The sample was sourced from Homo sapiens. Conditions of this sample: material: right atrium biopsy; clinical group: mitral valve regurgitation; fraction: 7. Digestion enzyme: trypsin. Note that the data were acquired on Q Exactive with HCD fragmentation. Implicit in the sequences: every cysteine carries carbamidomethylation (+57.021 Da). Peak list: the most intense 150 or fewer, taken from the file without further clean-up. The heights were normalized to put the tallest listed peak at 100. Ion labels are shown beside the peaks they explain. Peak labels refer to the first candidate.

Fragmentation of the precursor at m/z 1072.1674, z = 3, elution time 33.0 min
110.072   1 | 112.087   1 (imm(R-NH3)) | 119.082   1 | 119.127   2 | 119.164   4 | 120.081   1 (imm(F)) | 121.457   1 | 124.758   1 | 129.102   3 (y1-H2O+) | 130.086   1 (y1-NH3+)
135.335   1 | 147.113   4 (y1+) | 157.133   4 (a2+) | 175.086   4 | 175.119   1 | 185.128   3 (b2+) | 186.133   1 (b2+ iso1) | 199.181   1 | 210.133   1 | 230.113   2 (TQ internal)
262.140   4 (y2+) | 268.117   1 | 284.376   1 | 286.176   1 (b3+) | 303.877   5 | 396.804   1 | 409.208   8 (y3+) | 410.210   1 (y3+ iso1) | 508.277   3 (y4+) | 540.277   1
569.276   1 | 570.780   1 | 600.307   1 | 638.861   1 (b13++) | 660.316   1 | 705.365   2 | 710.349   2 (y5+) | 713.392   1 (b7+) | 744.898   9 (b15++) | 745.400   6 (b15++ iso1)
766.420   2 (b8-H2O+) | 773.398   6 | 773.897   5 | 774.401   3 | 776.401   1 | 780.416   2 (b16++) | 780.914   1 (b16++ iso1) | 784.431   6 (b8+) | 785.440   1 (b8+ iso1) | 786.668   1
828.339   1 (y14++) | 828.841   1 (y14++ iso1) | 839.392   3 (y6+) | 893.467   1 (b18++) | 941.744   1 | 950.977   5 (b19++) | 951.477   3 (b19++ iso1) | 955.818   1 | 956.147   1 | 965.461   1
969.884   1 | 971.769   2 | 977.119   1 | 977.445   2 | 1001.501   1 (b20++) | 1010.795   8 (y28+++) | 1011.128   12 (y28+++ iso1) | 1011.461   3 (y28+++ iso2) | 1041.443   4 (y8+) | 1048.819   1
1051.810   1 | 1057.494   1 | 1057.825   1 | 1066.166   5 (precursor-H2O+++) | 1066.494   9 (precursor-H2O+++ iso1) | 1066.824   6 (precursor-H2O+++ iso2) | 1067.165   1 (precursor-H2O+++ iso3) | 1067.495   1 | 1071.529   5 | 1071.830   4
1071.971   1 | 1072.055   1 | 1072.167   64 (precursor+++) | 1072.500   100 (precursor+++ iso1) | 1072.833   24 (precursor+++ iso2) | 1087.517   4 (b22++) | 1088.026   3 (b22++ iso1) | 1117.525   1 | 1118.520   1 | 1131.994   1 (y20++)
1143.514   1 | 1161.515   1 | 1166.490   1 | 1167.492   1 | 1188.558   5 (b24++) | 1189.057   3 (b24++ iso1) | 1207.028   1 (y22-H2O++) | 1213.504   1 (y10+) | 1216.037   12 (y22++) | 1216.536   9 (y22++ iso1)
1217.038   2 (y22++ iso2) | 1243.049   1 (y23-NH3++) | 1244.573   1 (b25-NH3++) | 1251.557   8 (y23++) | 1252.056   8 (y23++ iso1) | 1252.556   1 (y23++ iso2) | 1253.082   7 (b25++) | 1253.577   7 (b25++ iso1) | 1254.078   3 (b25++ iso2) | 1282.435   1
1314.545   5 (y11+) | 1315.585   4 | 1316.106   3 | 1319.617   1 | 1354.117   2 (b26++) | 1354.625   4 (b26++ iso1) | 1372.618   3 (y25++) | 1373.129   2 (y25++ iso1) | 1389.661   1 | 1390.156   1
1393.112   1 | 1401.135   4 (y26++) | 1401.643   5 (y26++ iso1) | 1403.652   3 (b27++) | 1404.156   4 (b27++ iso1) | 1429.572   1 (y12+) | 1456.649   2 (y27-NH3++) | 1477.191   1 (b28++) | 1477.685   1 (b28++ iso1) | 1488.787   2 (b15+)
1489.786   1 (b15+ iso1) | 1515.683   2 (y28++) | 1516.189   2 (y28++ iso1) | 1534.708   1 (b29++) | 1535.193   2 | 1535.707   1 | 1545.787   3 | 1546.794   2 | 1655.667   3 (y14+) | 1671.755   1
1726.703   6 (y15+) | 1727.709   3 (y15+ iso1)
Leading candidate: AITQGNKAPARPAPDAPEDTGDSDEW[Oxidation]VFDK
Match probability: 0.90
Mods: oxidation on W26 | Molecular formula: C138H208N38O51 | Monoisotopic mass: 3213.4851 Da | Intensity explained: 83% | Protein match: Myosin-binding protein C, cardiac-type (MYBPC3, Q14896) | Neutral mass: 3213.480 Da